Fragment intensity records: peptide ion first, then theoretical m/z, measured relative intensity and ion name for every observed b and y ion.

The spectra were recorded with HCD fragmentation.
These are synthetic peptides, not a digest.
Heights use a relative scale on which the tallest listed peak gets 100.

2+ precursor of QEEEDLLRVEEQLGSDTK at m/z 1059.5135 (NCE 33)
147.113 : 19 (y1) / 248.160 : 100 (y2) / 258.108 : 11 (b2) / 363.187 : 19 (y3) / 387.151 : 6 (b3) / 450.219 : 21 (y4) /
507.241 : 60 (y5) / 620.325 : 24 (y6) / 631.221 : 4 (b5) / 744.407 : 13 (y13^2) / 748.384 : 13 (y7) / 801.920 : 8 (y14^2) /
866.442 : 12 (y15^2) / 877.426 : 12 (y8) / 930.963 : 13 (y16^2) / 986.461 : 5 (b17^2) / 995.484 : 11 (y17^2) / 1006.469 : 5 (y9) /
1013.490 : 11 (b8) / 1105.537 : 5 (y10) / 1112.558 : 5 (b9) / 1241.601 : 13 (b10) / 1370.643 : 15 (b11) / 1487.806 : 4 (y13) /
1498.702 : 6 (b12) / 1668.807 : 5 (b14) / 1870.866 : 4 (b16)

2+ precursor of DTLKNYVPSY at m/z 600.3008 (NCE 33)
182.081 : 16 (y1) / 217.082 : 5 (b2) / 269.113 : 26 (y2) / 330.166 : 1 (b3) / 366.166 : 100 (y3) / 368.187 : 1 (b6^2) /
417.721 : 1 (b7^2) / 458.261 : 4 (b4) / 465.234 : 1 (y4) / 466.248 : 1 (b8^2) / 509.764 : 1 (b9^2) / 572.304 : 7 (b5) /
735.367 : 15 (b6) / 834.436 : 12 (b7) / 870.436 : 1 (y7) / 983.520 : 1 (y8) / 1018.520 : 1 (b9)

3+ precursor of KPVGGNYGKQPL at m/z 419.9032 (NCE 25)
132.102 : 11 (y1) / 226.155 : 5 (b2) / 229.155 : 55 (y2) / 271.668 : 2 (y5^2) / 277.158 : 5 (b6^2) / 325.223 : 11 (b3) /
353.200 : 13 (y6^2) / 357.213 : 5 (y3) / 358.690 : 3 (b7^2) / 382.245 : 2 (b4) / 439.266 : 18 (b5) / 451.248 : 15 (b9^2) /
485.308 : 12 (y4) / 515.277 : 100 (b10^2) / 542.330 : 65 (y5) / 553.309 : 95 (b6) / 563.804 : 23 (b11^2) / 705.393 : 8 (y6) /
716.373 : 8 (b7) / 773.394 : 14 (b8) / 901.489 : 38 (b9)

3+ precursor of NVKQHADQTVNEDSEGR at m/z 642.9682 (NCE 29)
175.119 : 1 (y1) / 214.119 : 18 (b2) / 232.140 : 8 (y2) / 304.169 : 6 (b5^2) / 339.688 : 5 (b6^2) / 342.214 : 1 (b3) /
361.183 : 2 (y3) / 397.201 : 18 (b7^2) / 403.667 : 3 (y7^2) / 448.215 : 22 (y4) / 453.202 : 2 (y8^2) / 461.230 : 13 (b8^2) /
470.272 : 2 (b4) / 511.754 : 22 (b9^2) / 561.289 : 11 (b10^2) / 563.242 : 25 (y5) / 607.331 : 6 (b5) / 618.310 : 9 (b11^2) /
625.268 : 1 (y11^2) / 678.368 : 4 (b6) / 682.831 : 4 (b12^2) / 692.285 : 26 (y6) / 729.316 : 6 (y13^2) / 740.345 : 4 (b13^2) /
793.395 : 9 (b7) / 806.328 : 100 (y7) / 857.393 : 25 (y15^2) / 905.396 : 29 (y8) / 906.927 : 2 (y16^2) / 921.454 : 4 (b8) /
1006.444 : 17 (y9) / 1022.501 : 5 (b9) / 1121.570 : 3 (b10) / 1134.502 : 5 (y10) / 1249.529 : 6 (y11) / 1320.566 : 3 (y12)

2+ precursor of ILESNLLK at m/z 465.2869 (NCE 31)
147.113 : 13 (y1) / 227.175 : 25 (b2) / 244.166 : 2 (y4^2) / 260.197 : 9 (y2) / 373.281 : 3 (y3) / 408.745 : 4 (y7^2) /
487.324 : 2 (y4) / 557.293 : 8 (b5) / 574.356 : 23 (y5) / 670.377 : 3 (b6) / 703.398 : 100 (y6) / 816.483 : 63 (y7)

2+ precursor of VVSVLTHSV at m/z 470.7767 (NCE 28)
118.086 : 1 (y1) / 199.144 : 39 (b2) / 205.118 : 2 (y2) / 286.176 : 6 (b3) / 342.177 : 20 (y3) / 385.245 : 1 (b4) /
412.237 : 2 (b8^2) / 421.243 : 1 (y8^2) / 443.225 : 17 (y4) / 556.309 : 20 (y5) / 655.377 : 9 (y6) / 742.409 : 100 (y7) /
823.467 : 2 (b8) / 841.478 : 10 (y8)

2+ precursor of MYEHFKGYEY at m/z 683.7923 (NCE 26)
182.081 : 31 (y1) / 295.111 : 39 (b2) / 311.124 : 11 (y2) / 424.154 : 15 (b3) / 447.202 : 1 (b7^2) / 472.219 : 27 (y7^2) /
528.734 : 12 (b8^2) / 531.209 : 2 (y4) / 536.740 : 31 (y8^2) / 561.213 : 25 (b4) / 593.255 : 100 (b9^2) / 618.272 : 42 (y9^2) /
659.304 : 25 (y5) / 708.281 : 23 (b5) / 806.372 : 38 (y6) / 836.376 : 15 (b6) / 893.397 : 11 (b7) / 943.431 : 44 (y7) /
1056.461 : 29 (b8) / 1072.473 : 33 (y8) / 1185.503 : 19 (b9) / 1235.537 : 10 (y9)

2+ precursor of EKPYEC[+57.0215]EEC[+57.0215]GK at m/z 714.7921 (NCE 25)
147.113 : 1 (y1) / 204.134 : 4 (y2) / 258.145 : 7 (b2) / 355.198 : 1 (b3) / 364.165 : 7 (y3) / 493.208 : 3 (y4) /
518.261 : 2 (b4) / 537.697 : 1 (y8^2) / 586.223 : 100 (y9^2) / 613.229 : 1 (b9^2) / 622.250 : 2 (y5) / 647.304 : 3 (b5) /
650.271 : 12 (y10^2) / 782.281 : 9 (y6) / 807.334 : 1 (b6) / 911.323 : 7 (y7) / 936.377 : 1 (b7) / 1065.419 : 2 (b8) /
1074.387 : 6 (y8) / 1171.439 : 96 (y9) / 1225.450 : 1 (b9) / 1282.471 : 1 (b10)

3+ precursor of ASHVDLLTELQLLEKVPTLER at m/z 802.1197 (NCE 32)
159.076 : 1 (b2) / 175.119 : 14 (y1) / 296.135 : 64 (b3) / 304.162 : 2 (y2) / 308.177 : 2 (y5^2) / 312.161 : 1 (b6^2) /
395.204 : 21 (b4) / 417.246 : 1 (y3) / 419.227 : 1 (b8^2) / 421.758 : 6 (y7^2) / 483.748 : 7 (b9^2) / 486.280 : 2 (y8^2) /
510.231 : 18 (b5) / 518.293 : 3 (y4) / 540.290 : 8 (b10^2) / 542.822 : 5 (y9^2) / 599.364 : 6 (y10^2) / 604.320 : 7 (b11^2) /
615.346 : 100 (y5) / 623.315 : 18 (b6) / 660.862 : 4 (b12^2) / 663.393 : 4 (y11^2) / 714.414 : 42 (y6) / 719.935 : 8 (y12^2) /
736.399 : 17 (b7) / 784.456 : 9 (y13^2) / 834.980 : 17 (y14^2) / 837.446 : 8 (b8) / 842.509 : 36 (y7) / 845.972 : 1 (b15^2) /
891.522 : 17 (y15^2) / 895.507 : 3 (b16^2) / 948.064 : 9 (y16^2) / 966.489 : 22 (b9) / 971.552 : 50 (y8) / 1005.578 : 40 (y17^2) /
1055.112 : 21 (y18^2) / 1079.573 : 11 (b10) / 1084.636 : 38 (y9) / 1123.641 : 1 (y19^2) / 1197.720 : 21 (y10) / 1207.632 : 10 (b11) /
1320.716 : 5 (b12) / 1325.779 : 10 (y11) / 1433.800 : 1 (b13) / 1438.863 : 4 (y12) / 1562.842 : 2 (b14) / 1567.905 : 2 (y13) /
1668.953 : 2 (y14)

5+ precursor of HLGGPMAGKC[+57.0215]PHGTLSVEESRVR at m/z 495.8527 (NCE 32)
175.119 : 8 (y1) / 231.627 : 11 (b5^2) / 251.150 : 15 (b2) / 259.164 : 19 (y4^2) / 274.187 : 2 (y2) / 308.172 : 4 (b3) /
323.685 : 3 (y5^2) / 365.193 : 100 (b4) / 415.199 : 3 (b12^3) / 457.244 : 19 (y12^3) / 462.246 : 7 (b5) / 467.889 : 2 (b14^3) /
481.257 : 11 (y8^2) / 489.595 : 5 (y13^3) / 537.799 : 11 (y9^2) / 542.939 : 13 (y14^3) / 553.765 : 2 (b11^2) / 585.637 : 6 (y15^3) /
588.323 : 11 (y10^2) / 593.286 : 28 (b6) / 604.644 : 28 (y16^3) / 616.833 : 39 (y11^2) / 628.323 : 43 (y17^3) / 664.324 : 3 (b7) /
672.003 : 10 (y18^3) / 685.363 : 16 (y12^2) / 704.354 : 2 (y19^3) / 733.889 : 86 (y13^2) / 742.369 : 2 (y21^3) / 775.406 : 3 (y6) /
813.904 : 20 (y14^2) / 906.463 : 3 (y16^2) / 941.981 : 2 (y17^2)